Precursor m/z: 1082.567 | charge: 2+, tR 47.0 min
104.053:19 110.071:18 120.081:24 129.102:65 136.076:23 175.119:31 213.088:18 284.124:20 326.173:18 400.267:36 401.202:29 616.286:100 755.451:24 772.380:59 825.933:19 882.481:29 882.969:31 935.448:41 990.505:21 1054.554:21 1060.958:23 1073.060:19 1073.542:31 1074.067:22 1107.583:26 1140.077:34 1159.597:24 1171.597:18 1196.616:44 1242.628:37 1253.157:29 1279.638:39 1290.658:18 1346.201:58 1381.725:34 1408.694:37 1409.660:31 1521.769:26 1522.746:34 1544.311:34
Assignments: none made
Peptide candidates: no peptide assigned
Precursor neutral mass: 2163.119 Da

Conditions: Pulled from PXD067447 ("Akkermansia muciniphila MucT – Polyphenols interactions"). The sample originates from Akkermansia muciniphila ATCC BAA-835. The sample was digested using trypsin. Acquired on Orbitrap Exploris 480 with HCD.